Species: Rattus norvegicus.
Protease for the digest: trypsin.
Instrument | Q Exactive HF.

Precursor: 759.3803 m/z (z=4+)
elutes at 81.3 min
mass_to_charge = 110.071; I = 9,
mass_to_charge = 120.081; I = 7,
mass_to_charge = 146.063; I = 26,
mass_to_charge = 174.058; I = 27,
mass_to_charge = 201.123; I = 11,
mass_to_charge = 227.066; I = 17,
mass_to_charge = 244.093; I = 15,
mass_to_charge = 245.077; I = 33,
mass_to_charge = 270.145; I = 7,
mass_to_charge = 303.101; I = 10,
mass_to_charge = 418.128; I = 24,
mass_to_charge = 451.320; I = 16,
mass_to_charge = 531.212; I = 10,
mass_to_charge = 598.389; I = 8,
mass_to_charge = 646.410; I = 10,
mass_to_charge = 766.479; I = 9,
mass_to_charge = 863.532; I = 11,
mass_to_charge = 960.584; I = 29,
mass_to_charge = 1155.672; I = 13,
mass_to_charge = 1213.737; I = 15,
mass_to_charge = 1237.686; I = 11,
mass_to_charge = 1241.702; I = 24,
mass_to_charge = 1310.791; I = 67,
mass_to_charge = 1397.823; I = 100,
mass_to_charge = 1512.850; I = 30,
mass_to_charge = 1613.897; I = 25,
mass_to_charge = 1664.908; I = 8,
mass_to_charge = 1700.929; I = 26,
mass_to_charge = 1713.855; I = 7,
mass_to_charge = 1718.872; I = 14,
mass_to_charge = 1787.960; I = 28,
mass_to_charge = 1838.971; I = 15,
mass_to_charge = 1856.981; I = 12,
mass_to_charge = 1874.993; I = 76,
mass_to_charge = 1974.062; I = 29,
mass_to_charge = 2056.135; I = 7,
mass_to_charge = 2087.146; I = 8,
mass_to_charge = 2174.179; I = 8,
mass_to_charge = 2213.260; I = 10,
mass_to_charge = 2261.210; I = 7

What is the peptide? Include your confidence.
1. [+42.0106]-MEDIDQSSLVSSSTDSPPRPPPAFK[+304.2071]: 99%

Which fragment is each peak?
imm(F) (120.081), a1 (146.063), b1 (174.058), internal SL (201.123), internal ED-18 (227.066), internal DQ (244.093), internal ED (245.077), b2 (303.101), b3 (418.128), y1 (451.320), b4 (531.212), y2 (598.389), y4 (766.479), y5 (863.532), y6 (960.584), y8 (1213.737), y9 (1310.791), y10 (1397.823), y11 (1512.850), y12 (1613.897), y13 (1700.929), y14 (1787.960), y15-18 (1856.981), y15 (1874.993), y16 (1974.062), y17 (2087.146), y18 (2174.179), y19 (2261.210)

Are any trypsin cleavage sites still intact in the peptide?
None were missed.

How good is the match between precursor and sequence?
Calculation gives m/z 759.3804, hence an error of -0.2 ppm.

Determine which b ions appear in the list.
b1, b2, b3 and b4.

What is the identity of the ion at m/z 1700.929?
The identity of the m/z 1700.929 peak is y13: the last 13 residues (STDSPPRPPPAFK), charge 1+.